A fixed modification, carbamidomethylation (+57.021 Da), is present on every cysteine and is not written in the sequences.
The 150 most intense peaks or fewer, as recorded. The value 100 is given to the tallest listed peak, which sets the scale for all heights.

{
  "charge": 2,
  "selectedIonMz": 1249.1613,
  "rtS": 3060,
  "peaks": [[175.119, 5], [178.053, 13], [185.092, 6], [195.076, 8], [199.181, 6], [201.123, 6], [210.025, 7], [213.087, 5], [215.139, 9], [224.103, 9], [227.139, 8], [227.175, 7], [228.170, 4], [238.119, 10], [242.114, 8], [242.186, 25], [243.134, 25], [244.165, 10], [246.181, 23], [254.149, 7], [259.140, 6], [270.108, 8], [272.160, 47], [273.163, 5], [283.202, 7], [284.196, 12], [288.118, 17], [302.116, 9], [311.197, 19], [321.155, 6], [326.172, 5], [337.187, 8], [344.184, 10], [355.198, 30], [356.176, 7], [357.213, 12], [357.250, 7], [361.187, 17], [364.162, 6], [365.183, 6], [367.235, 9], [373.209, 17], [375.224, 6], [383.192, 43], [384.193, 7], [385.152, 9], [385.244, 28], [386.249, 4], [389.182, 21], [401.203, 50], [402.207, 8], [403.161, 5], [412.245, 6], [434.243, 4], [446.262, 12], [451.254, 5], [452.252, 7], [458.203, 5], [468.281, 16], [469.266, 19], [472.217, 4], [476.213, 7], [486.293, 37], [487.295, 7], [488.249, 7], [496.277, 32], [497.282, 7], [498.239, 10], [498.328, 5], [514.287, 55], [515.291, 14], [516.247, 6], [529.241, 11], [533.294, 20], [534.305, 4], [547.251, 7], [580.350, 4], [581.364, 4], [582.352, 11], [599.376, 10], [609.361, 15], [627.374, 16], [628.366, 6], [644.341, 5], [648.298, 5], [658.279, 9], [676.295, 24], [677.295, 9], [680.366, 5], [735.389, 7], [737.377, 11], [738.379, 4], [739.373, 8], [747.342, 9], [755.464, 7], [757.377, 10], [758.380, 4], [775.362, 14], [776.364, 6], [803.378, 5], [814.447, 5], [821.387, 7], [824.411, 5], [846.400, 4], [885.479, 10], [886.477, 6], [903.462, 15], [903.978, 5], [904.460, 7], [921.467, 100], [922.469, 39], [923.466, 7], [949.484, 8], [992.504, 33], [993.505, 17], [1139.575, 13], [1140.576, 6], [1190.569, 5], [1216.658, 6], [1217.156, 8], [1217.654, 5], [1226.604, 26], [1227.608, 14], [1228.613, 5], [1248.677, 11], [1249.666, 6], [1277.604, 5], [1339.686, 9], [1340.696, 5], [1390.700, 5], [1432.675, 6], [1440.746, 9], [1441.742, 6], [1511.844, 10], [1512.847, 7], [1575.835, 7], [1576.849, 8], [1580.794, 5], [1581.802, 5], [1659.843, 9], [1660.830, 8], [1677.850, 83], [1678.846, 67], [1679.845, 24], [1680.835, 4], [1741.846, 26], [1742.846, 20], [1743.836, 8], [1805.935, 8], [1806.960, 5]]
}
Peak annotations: 246.181 y2 +VK, 375.224 y3 +E, 446.262 y4 +A, 533.294 y5 +S, 680.366 y6 +F, 737.377 y7 +G, 824.411 y8 +S, 921.467 y9 +P, 992.504 y10 +A, 1139.575 y11 +F, 1226.604 y12 +S, 1339.686 y13 +I, 1440.746 y14 +T, 1741.846 y17 +PGM[+15.9949], 243.134 b2 +IE, 344.184 b3 +T, 401.203 b4 +G, 514.287 b5 +I, 627.374 b6 +L, 755.464 b7 +K, 1575.835 b15, 228.170 y2-H2O, 357.213 y3-H2O, 903.462 y9-H2O, 1580.794 y16-CH4SO, 1677.850 y17-CH4SO, 1805.935 y18-CH4SO, 326.172 b3-H2O, 383.192 b4-H2O, 496.277 b5-H2O, 609.361 b6-H2O, 1511.844 b15-CH4SO, 215.139 a2, 373.209 a4, 486.293 a5, 599.376 a6, 1216.658 prec-CH4SO++, 185.092 int. PS, 199.181 int. IL-CO, 201.123 int. IS, 224.103 int. PSG-H2O, 227.175 int. IL, 242.114 int. PSG, 242.186 int. LK, 254.149 int. TGI-H2O, 270.108 int. ETG-H2O, 272.160 int. TGI, 284.196 int. GIL, 288.118 int. ETG, 302.116 int. PGM[+15.9949], 385.244 int. TGIL, 389.182 int. PSGF, 403.161 int. PGM[+15.9949]T, 476.213 int. PSGFS, 516.247 int. PGM[+15.9949]TI, 547.251 int. PSGFSA, 273.163 int. TGI isotope, 384.193 b4-H2O isotope, 386.249 int. TGIL isotope, 402.207 b4 isotope, 487.295 a5 isotope, 497.282 b5-H2O isotope, 515.291 b5 isotope, 738.379 y7 isotope, 904.460 y9-H2O isotope, 922.469 y9 isotope, 923.466 y9 2nd isotope, 993.505 y10 isotope, 1140.576 y11 isotope, 1217.156 prec-CH4SO++ isotope, 1217.654 prec-CH4SO++ 2nd isotope, 1227.608 y12 isotope, 1228.613 y12 2nd isotope, 1340.696 y13 isotope, 1441.742 y14 isotope, 1512.847 b15-CH4SO isotope, 1576.849 b15 isotope, 1581.802 y16-CH4SO isotope, 1678.846 y17-CH4SO isotope, 1679.845 y17-CH4SO 2nd isotope, 1680.835 y17-CH4SO 3rd isotope, 1742.846 y17 isotope, 1743.836 y17 2nd isotope
Top hit: IETGILKPGM[+15.9949]TISFAPSGFSAEVK selected as M+1 (probable, 90%) or IETGILKP[+15.9949]GMTISFAPSGFSAEVK selected as M+1 (unlikely, 5%)
Formula: C113H182N26O35S
Monoisotopic mass: 2495.2982 Da
Intensity explained: 71%
Cleavages seen: 19 of 23

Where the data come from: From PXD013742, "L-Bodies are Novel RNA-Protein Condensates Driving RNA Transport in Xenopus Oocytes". The sample derives from Xenopus laevis. Sample details: material: oocyte lysate, cross-linked, size-exclusion void-volume fractions; time: stage II oocyte. Proteins were digested with trypsin. The experiment used Q Exactive as its mass spectrometer.